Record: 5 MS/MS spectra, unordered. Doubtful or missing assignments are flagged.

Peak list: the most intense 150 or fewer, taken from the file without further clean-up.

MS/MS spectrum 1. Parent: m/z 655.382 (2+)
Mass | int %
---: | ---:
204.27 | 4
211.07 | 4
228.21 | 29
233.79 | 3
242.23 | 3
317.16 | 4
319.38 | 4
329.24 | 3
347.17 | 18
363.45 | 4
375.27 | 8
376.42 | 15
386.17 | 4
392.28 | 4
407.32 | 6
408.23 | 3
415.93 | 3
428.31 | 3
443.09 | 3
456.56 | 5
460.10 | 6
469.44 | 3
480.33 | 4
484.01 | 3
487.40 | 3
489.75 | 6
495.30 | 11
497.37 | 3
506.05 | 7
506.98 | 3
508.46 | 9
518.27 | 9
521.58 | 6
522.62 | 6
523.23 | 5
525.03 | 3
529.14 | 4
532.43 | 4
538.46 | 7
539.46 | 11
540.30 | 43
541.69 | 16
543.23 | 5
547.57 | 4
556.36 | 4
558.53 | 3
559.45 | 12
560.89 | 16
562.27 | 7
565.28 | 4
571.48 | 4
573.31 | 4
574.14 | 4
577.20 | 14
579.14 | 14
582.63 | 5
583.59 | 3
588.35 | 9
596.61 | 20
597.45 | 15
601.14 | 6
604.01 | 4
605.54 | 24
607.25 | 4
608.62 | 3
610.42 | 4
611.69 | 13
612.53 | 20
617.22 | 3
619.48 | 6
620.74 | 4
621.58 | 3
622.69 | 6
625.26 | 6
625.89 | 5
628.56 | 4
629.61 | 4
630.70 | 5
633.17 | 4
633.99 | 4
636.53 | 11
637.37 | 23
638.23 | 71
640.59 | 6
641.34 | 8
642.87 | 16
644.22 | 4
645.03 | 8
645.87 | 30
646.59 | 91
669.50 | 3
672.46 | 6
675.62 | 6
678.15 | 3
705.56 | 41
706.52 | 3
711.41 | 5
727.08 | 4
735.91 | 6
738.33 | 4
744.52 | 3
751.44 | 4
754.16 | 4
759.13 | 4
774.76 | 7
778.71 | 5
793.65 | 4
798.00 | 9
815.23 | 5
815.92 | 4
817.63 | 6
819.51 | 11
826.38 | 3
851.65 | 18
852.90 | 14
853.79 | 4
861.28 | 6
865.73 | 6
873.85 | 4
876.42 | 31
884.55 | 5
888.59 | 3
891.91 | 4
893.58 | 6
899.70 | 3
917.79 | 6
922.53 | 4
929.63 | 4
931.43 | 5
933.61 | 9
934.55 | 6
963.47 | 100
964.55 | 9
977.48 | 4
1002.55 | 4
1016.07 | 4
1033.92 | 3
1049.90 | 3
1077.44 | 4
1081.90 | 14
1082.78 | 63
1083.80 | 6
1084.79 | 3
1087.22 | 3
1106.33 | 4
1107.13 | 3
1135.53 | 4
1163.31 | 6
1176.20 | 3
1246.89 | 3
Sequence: FFIKGAAEIVSK [fairly confident]
Interpreted peaks: [(646.59, "precursor-H2O++"), (518.27, "b4-H2O"), (508.46, "y10++ or a4"), (884.55, "y9-H2O"), (977.48, "b9")]

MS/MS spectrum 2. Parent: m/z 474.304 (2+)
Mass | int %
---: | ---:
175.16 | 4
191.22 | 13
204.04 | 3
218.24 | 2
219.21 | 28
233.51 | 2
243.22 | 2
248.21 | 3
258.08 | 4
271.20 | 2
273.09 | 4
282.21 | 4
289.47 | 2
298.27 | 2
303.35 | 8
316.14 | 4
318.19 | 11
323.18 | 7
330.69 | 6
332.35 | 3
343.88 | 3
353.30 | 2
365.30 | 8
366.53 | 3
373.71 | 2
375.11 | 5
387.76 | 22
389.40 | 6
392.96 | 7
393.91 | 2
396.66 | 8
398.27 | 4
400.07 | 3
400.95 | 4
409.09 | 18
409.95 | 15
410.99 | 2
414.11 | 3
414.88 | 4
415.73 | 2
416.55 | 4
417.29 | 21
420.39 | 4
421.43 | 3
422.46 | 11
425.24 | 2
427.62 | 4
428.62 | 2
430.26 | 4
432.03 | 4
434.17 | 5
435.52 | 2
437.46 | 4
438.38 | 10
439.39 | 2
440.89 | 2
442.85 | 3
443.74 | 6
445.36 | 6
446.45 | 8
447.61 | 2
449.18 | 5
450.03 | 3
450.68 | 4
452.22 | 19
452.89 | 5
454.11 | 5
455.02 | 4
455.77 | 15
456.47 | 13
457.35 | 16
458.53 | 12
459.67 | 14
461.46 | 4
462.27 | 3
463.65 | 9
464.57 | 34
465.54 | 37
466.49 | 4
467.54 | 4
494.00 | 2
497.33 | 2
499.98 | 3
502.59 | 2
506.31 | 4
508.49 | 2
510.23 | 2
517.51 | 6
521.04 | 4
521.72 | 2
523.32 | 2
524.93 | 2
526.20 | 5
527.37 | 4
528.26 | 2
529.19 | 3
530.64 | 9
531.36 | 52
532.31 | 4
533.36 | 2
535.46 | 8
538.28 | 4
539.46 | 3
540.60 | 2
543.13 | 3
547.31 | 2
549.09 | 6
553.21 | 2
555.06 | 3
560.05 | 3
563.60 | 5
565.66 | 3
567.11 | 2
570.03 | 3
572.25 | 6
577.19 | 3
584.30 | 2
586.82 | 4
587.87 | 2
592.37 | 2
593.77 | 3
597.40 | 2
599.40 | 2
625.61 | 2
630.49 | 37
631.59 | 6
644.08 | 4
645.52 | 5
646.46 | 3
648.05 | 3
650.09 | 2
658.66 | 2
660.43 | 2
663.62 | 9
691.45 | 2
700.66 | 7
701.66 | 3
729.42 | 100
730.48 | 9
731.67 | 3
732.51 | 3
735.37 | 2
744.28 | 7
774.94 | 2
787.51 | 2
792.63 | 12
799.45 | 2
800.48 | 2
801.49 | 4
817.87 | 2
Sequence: no confident match

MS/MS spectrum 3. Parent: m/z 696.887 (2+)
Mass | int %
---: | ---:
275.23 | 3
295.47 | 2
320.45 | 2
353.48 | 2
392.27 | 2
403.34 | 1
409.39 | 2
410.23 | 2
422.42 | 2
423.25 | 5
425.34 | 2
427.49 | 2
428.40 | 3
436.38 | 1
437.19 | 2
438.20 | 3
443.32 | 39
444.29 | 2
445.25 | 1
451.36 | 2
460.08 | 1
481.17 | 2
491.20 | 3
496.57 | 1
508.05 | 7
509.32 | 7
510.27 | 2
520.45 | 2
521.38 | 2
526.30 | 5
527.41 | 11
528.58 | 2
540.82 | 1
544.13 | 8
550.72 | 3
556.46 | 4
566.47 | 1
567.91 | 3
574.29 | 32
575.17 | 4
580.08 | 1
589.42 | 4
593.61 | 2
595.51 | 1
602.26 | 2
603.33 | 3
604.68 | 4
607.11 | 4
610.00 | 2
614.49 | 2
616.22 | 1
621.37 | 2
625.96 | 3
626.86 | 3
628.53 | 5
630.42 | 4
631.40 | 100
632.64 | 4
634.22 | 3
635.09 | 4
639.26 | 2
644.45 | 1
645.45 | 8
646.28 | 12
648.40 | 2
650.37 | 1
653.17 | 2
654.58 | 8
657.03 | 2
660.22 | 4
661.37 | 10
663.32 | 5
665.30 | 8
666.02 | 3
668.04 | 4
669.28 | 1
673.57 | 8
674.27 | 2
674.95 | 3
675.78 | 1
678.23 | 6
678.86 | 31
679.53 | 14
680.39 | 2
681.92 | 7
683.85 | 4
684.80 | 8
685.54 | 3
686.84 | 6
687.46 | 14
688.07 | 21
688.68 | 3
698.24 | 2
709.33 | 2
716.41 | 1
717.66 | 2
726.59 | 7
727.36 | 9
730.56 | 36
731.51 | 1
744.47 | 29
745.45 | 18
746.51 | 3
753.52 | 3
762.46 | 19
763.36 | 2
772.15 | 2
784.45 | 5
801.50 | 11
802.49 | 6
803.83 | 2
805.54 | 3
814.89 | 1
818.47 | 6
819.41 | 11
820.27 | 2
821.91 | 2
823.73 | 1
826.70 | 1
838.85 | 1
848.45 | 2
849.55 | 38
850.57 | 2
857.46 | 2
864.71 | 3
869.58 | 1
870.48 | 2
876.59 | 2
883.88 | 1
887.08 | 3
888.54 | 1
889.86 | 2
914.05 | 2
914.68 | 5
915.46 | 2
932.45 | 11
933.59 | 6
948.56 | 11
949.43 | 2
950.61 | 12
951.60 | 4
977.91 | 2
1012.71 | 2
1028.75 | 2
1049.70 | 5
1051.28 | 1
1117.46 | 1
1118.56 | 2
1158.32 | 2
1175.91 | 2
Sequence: no reliable match

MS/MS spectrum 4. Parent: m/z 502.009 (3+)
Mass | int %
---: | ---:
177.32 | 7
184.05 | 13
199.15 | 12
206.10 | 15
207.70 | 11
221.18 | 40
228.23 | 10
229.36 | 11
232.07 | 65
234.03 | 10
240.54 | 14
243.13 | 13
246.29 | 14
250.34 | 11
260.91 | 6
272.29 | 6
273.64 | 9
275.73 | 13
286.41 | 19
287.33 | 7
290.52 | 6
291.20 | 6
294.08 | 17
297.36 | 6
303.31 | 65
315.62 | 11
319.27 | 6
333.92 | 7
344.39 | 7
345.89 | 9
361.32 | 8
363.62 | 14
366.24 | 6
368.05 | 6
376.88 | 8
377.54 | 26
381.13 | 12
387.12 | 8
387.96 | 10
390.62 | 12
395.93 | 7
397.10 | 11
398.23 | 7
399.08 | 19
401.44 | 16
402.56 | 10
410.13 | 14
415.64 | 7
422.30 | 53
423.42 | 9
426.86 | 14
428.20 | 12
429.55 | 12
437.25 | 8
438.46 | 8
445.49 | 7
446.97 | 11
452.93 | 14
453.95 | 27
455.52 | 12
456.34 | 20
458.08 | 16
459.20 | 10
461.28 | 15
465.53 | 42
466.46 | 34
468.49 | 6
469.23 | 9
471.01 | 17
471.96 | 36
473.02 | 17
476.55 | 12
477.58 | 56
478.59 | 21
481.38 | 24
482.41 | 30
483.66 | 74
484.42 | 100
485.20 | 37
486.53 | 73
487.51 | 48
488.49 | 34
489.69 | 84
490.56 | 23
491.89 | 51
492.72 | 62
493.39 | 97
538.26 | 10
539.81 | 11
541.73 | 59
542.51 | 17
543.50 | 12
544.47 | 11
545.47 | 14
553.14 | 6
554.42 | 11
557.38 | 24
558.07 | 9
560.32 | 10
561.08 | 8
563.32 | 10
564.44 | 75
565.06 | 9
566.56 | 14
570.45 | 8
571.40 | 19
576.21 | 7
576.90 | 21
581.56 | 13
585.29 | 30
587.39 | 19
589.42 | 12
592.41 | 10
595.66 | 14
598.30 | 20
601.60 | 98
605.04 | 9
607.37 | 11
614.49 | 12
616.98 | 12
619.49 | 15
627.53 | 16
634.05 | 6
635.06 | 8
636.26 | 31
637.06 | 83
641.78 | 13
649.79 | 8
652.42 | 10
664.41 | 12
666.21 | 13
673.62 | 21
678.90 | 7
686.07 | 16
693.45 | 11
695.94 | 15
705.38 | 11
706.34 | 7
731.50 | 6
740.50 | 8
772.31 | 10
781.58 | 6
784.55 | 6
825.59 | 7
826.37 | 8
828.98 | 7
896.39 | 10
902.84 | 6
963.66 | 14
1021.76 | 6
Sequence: unassigned

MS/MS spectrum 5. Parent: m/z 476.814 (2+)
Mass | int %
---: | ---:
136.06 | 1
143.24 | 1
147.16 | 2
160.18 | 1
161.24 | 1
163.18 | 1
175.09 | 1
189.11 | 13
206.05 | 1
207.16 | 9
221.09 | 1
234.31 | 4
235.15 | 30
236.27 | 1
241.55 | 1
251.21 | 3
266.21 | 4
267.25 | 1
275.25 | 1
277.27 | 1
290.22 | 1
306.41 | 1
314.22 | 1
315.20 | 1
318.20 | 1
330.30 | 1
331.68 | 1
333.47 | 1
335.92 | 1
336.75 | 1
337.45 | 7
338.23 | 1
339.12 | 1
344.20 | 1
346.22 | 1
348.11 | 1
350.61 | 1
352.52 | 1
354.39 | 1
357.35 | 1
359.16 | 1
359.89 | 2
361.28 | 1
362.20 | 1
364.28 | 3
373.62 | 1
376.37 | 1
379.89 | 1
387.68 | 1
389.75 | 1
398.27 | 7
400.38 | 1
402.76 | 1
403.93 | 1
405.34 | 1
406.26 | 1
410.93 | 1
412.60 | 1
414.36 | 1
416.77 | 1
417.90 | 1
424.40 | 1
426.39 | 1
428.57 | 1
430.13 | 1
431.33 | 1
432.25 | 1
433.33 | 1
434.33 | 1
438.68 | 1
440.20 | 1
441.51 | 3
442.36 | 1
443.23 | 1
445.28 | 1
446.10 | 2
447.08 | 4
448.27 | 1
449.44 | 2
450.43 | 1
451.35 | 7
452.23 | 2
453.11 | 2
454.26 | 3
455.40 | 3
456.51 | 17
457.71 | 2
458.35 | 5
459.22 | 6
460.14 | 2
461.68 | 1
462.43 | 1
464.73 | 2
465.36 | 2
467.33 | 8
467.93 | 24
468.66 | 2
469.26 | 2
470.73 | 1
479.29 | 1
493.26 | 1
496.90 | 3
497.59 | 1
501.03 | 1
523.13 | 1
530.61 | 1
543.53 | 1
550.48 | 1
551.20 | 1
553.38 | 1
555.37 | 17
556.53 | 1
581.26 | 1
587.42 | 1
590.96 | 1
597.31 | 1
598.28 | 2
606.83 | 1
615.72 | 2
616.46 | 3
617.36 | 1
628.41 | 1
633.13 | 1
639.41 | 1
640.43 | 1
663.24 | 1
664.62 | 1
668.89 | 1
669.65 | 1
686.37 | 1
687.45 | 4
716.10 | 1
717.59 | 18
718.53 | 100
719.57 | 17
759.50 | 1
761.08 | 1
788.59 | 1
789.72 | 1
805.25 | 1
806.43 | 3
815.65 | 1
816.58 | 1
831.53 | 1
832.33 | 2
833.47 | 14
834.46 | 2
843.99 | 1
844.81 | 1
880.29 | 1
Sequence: unidentified

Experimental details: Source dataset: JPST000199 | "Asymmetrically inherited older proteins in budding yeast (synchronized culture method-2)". The sample derives from Saccharomyces cerevisiae. The study seeks yeast proteins whose older copies are preferentially retained by mother cells at division, which may contribute to replicative aging. Virgin G1 cells were grown through one synchronized cycle while newly synthesized proteins were labelled with stable-isotope amino acids; mother and daughter cells were then separated and their proteomes analysed in three datasets, each fractionated. Proteolytic enzyme: trypsin. MS instrument: LTQ Orbitrap. The fragment scans are low resolution (about ±0.5 m/z).